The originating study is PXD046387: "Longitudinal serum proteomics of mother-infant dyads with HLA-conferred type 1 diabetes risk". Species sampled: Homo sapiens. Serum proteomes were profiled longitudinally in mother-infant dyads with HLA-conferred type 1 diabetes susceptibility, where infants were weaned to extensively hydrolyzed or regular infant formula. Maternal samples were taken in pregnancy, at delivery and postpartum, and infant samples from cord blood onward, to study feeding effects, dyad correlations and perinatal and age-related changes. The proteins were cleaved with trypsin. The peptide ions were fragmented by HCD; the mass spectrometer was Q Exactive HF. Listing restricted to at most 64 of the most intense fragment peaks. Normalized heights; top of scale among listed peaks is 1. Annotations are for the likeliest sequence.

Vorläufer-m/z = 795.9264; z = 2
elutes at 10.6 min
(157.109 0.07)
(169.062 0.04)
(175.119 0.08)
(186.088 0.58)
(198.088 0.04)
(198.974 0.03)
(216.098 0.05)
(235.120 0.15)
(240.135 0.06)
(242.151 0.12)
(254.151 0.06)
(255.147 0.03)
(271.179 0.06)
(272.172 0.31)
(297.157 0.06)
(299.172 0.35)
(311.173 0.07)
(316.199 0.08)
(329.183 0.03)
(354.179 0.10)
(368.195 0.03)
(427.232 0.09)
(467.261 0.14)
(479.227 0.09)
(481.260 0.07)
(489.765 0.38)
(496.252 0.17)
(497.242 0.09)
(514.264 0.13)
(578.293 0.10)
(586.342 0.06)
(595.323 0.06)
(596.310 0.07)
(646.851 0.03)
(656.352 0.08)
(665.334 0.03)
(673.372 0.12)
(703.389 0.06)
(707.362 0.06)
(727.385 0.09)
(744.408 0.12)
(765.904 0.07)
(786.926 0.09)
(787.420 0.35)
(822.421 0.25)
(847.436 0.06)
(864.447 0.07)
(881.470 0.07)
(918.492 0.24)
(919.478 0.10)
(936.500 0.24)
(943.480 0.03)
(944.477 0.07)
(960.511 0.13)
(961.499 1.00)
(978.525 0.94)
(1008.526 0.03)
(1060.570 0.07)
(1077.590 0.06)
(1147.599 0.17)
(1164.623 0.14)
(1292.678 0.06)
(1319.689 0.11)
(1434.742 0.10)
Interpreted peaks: [(961.499, "y9-NH3+"), (978.525, "y9+"), (186.088, "b2+"), (489.765, "y9++"), (787.420, "prec-NH3++"), (299.172, "b3+"), (272.172, "y2+"), (918.492, "b9+"), (496.252, "b5-H2O+"), (1147.599, "y11-NH3+"), (235.120, "internal PH"), (1164.623, "y11+"), (514.264, "b5+"), (960.511, "y9-H2O+"), (242.151, "internal LQ"), (744.408, "y7+"), (673.372, "y6+"), (1319.689, "b13+"), (786.926, "prec-H2O++"), (497.242, "b5-NH3+"), (727.385, "y7-NH3+"), (427.232, "b4+"), (656.352, "y6-NH3+"), (175.119, "y1+"), (311.173, "internal LQS-H2O"), (596.310, "b6-NH3+"), (881.470, "y8+"), (481.260, "y9-NH3++"), (864.447, "y8-NH3+"), (157.109, "y1-H2O+"), (1060.570, "y10-NH3+"), (586.342, "y5+"), (271.179, "a3+"), (595.323, "b6-H2O+"), (1292.678, "y12+"), (847.436, "b8+"), (1077.590, "y10+"), (703.389, "y13++"), (216.098, "internal QS"), (198.088, "internal QS-H2O"), (169.062, "b2-NH3+"), (646.851, "y12++"), (329.183, "internal LQS"), (255.147, "y2-NH3+")]
Leading candidate: ANLQSVPHASASRPR
Conf.: high, 99%
Alternative assignments: n/a
Mods: none | Elemental formula: C66H111N25O21 | Calculated monoisotopic mass: 1589.8386 Da | Bond coverage: 11 of 14 | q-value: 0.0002 | Organism: Homo sapiens | Measured neutral mass: 1589.838 Da